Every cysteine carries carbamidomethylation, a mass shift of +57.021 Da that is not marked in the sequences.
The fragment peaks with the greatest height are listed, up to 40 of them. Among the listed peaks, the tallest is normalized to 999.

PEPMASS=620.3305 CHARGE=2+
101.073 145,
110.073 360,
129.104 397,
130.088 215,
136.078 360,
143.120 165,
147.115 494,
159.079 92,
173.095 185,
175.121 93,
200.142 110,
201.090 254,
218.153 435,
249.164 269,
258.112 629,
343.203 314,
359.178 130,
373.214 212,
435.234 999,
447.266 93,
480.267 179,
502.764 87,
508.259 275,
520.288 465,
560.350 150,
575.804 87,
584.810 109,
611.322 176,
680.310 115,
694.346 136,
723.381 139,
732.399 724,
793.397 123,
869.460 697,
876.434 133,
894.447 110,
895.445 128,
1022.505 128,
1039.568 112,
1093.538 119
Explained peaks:
ion	m/z
immonium Q	101.073
immonium H	110.073
y1-H2O	129.104
y1-NH3	130.088
y1	147.115
a2	173.095
y2-H2O	200.142
b2	201.090
y2	218.153
b3	258.112
internal LTQ	343.203
y8^2	435.234
y4	447.266
a5	480.267
b5	508.259
y10^2	520.288
y5	560.350
y11-H2O^2	575.804
y11^2	584.810
p-H2O^2	611.322
b7	680.310
y7	732.399
b8	793.397
y8	869.460
b9-H2O	876.434
b9	894.447
b10	1022.505
y10	1039.568
b11	1093.538
Peptide: AEGIHGDLTQAK (confidence 99%)
Formula: C52H86N16O19

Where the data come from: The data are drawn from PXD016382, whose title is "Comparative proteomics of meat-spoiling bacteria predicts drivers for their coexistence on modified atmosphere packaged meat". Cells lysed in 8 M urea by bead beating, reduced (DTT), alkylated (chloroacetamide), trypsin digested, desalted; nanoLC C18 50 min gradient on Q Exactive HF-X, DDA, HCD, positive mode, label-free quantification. Experimental condition: material: bacterial cells; medium: meat simulation medium; time: exponential growth phase. The digestion used trypsin. Spectra from Q Exactive HF-X, fragmentation method HCD.